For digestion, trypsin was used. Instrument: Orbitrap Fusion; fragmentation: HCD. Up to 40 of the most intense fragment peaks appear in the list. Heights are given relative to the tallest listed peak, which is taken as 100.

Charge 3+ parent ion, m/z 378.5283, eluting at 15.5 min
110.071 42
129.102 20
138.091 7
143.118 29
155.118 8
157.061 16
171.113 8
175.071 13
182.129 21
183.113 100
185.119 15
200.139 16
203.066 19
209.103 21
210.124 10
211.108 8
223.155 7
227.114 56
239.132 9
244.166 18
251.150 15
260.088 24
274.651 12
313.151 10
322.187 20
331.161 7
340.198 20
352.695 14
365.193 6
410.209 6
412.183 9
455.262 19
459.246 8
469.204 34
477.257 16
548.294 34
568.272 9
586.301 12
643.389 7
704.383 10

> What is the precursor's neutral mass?
1132.563 Da, i.e. (m/z − 1.00728) × 3.

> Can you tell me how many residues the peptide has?
Peptide length = 11 residues.

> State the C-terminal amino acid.
Alanine, i.e. A.

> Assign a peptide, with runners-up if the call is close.
QVSDGVAHIHA
Match confidence: 0.99
Alternative assignments: -

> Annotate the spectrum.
{"227.114": "y2", "340.198": "y3", "477.257": "y4", "239.132": "y4^2", "548.294": "y5", "274.651": "y5^2", "704.383": "y7", "352.695": "y7^2", "410.209": "y8^2", "209.103": "y2-H2O", "322.187": "y3-H2O", "459.246": "y4-H2O", "210.124": "b2-H2O", "211.108": "b2-NH3", "412.183": "b4-H2O", "469.204": "b5-H2O", "568.272": "b6-H2O", "200.139": "a2", "143.118": "internal VA-CO", "171.113": "internal VA", "175.071": "internal SD-CO", "203.066": "internal SD", "223.155": "internal HI-CO", "251.150": "internal HI", "260.088": "internal SDG", "365.193": "internal GVAH", "110.071": "imm H"}

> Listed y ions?
y2, y3, y4, y5, y7 and y8.

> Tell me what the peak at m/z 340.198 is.
For m/z 340.198, the assignment is y3: the last 3 residues (IHA), charge 1+.